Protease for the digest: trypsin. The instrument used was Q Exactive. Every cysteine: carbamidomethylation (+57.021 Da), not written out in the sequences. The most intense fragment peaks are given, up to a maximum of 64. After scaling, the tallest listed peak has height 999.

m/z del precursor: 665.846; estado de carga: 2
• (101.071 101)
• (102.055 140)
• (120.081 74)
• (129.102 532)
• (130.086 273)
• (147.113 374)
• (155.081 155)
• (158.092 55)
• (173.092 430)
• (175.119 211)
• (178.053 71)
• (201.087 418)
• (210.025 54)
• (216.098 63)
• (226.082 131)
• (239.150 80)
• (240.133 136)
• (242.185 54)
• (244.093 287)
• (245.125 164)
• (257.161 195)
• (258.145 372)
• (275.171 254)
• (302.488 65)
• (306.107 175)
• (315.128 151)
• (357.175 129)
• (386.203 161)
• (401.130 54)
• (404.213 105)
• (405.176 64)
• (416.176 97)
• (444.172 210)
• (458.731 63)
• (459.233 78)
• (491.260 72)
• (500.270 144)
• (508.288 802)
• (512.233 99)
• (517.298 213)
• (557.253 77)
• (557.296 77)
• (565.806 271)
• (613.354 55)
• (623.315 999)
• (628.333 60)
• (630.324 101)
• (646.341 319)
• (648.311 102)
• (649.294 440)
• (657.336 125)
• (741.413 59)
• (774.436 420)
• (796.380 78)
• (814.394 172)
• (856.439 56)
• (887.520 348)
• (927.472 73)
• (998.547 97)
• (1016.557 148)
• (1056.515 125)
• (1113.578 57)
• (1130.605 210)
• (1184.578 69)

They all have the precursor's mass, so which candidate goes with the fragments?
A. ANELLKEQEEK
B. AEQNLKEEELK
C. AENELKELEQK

It is C, AENELKELEQK. For the b and y ions, the match counts are 5 for A, 6 for B and 19 for C.

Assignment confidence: 0.99
Interpreted peaks:
101.071  Q immonium
102.055  E immonium
129.102  y1-H2O
130.086  y1-NH3
147.113  y1
173.092  a2
201.087  b2
216.098  EN-CO internal
226.082  EN-H2O internal
242.185  LK internal
244.093  EN internal
257.161  y2-H2O
258.145  y2-NH3
275.171  y2
315.128  b3
357.175  NEL internal
386.203  y3-H2O
404.213  y3
416.176  a4
444.172  b4
500.270  y4-NH3
517.298  y4
557.253  b5
557.296  y9-NH3 2+
565.806  y9 2+
628.333  y5-H2O
630.324  y10 2+
646.341  y5
657.336  p-NH3 2+
774.436  y6
796.380  b7-H2O
814.394  b7
887.520  y7
927.472  b8
998.547  y8-H2O
1016.557  y8
1056.515  b9
1113.578  y9-NH3
1130.605  y9
1184.578  b10